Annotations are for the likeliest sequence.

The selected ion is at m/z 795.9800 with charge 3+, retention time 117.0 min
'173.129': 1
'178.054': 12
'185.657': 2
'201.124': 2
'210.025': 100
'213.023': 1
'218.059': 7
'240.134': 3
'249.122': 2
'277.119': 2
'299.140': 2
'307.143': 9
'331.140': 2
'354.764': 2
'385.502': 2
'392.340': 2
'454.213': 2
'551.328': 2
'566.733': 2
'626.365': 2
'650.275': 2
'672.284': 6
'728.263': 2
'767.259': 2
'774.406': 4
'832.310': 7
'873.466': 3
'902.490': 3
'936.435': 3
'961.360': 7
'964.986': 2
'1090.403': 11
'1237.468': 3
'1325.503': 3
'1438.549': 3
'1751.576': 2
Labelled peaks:
| m/z | ion |
|---|---|
| 307.14 | y2 |
| 454.21 | y3 |
| 672.28 | y5 |
| 832.31 | y6 |
| 961.36 | y7 |
| 1090.40 | y8 |
| 1237.47 | y9 |
| 1438.55 | y11 |
| 218.06 | b2 |
| 331.14 | b3 |
First choice: GC[+57.0215]LGNANNFNSFEEC[+57.0215]SMFC[+57.0215]K
Estimated probability: 0.99
Modifications: carbamidomethylation on C2, carbamidomethylation on C15 and carbamidomethylation on C19 | Calculated mass: 2384.9283 Da | Error: -4.2 ppm | Backbone bonds with an ion: 10 of 19 | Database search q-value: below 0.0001 | Species: Caenorhabditis elegans | Precursor neutral mass: 2384.918 Da | Residues whose order the peaks leave open: G1-C2, G4-F9, N10-S11, S16-M17, C19-K20

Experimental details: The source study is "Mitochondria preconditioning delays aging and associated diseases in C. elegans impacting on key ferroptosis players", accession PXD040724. Taxon: Caenorhabditis elegans. Sample details: material: whole worms; extract: tryptic digest of worm lysate. Digestion of the proteins employed trypsin. Source instrument: Q Exactive.